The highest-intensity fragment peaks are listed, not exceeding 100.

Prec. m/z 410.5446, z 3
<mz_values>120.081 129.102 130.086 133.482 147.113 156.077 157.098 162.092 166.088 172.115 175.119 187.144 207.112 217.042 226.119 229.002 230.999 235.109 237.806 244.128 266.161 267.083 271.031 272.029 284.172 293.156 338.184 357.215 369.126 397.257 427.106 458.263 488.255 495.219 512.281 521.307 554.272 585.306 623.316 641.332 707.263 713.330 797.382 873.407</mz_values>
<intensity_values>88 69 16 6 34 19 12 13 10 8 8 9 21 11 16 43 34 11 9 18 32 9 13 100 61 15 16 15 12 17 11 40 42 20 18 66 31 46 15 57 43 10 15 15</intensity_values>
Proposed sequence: DKITMEDIHK
Conf.: 0.99
Next best: none
Modified residues: none
Calculated monoisotopic mass: 1228.6122 Da
Backbone bonds with an ion: 8 of 9
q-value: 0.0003
Stretches of unproven order: D1-K2
Fragment matches: 129.102 y1-H2O+; 130.086 y1-NH3+; 147.113 y1+; 226.119 b2-H2O+; 244.128 b2+; 266.161 y2-H2O+; 284.172 y2+; 357.215 b3+; 397.257 y3+; 458.263 b4+; 495.219 int. EDIH; 512.281 y4+; 623.316 y5-H2O+; 641.332 y5+; 873.407 y7+

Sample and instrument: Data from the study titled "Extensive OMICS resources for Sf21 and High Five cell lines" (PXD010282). The study covers Spodoptera frugiperda and Trichoplusia ni. The enzyme used for digestion was trypsin. Where isotope peaks gave a fragment's charge, it was converted to its singly charged m/z.